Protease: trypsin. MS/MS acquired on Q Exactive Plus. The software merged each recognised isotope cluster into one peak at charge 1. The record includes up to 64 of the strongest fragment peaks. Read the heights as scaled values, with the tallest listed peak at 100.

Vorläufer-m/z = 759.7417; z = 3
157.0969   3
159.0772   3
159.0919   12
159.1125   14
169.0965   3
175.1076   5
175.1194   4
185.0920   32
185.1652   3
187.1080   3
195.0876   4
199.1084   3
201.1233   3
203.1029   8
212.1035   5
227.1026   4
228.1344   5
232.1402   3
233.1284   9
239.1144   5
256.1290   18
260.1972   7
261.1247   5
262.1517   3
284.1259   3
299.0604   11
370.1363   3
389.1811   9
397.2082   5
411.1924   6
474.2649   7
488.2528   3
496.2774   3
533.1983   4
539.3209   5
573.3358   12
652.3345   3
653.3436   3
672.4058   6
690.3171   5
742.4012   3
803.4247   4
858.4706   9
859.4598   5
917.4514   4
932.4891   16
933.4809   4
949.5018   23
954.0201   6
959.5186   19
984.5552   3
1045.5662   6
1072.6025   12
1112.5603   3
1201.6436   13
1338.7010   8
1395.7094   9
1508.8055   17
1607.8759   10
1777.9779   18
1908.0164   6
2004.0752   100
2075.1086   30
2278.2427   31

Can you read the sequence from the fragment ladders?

Precursor record: m/z 759.7417 | charge 3+ | neutral mass 2276.203 Da.

y series | from C-terminus | start H2O + H+ (19.018):
y1 175.1194: +156.1016 = R
y2 232.1402: +57.0208 = G
y4 474.2649: +242.1247 = maybe E + L/I, or K + N; order not shown
y5 573.3358: +99.0709 = V
y6 672.4058: +99.0700 = V
y(n) 858.4706: +186.0648 = maybe W, or A + D, or E + G; order not shown
y(n) 959.5186: +101.0480 = T
y(n) 1072.6025: +113.0839 = L/I
y(n) 1201.6436: +129.0411 = E
y(n) 1338.7010: +137.0574 = H
y(n) 1395.7094: +57.0084 = G
y(n) 1508.8055: +113.0961 = L/I
y(n) 1607.8759: +99.0704 = V
y(n) 1777.9779: +170.1020 = maybe A + V, or G + L/I; order not shown
y(n) 2004.0752: +226.0973 = maybe E + P; order not shown
y(n) 2075.1086: +71.0334 = A
Gap from the last y ion to MH+: 202.10 = a gap consistent with T + T

The steps fix [gap 202.10]A[gap 226.0973][gap 170.1020]VLGHELT[gap 186.0648]VV[gap 242.1247]GR, where a mass stands for residues that they leave open. Leu and Ile weigh the same, so both are written L.

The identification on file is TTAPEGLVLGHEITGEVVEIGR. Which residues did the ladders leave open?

202.10 Da is TT, whose residues add up to 202.095.
226.0973 Da is PE, whose residues add up to 226.095.
170.1020 Da is GL, whose residues add up to 170.106.
186.0648 Da is GE, whose residues add up to 186.064.
242.1247 Da is EI, whose residues add up to 242.127.
Peptide mass: 2276.201 Da (calculated).

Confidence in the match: 99%
Ion assignments: 159.08 internal-TG, 169.10 internal-AP, 175.11 a2, 175.12 y1, 185.09 b2-H2O, 195.09 internal-GH, 199.11 internal-PE-CO, 203.10 b2, 227.10 internal-PE, 232.14 y2, 256.13 b3-H2O, 284.13 internal-PEG, 397.21 internal-PEGL, 474.26 y4, 496.28 internal-PEGLV, 573.34 y5, 652.33 b7-H2O, 672.41 y6, 858.47 y8, 954.02 y18²⁺, 959.52 y9, 1072.60 y10, 1201.64 y11, 1338.70 y12, 1395.71 y13, 1508.81 y14, 1607.88 y15, 1777.98 y17, 2004.08 y19, 2075.11 y20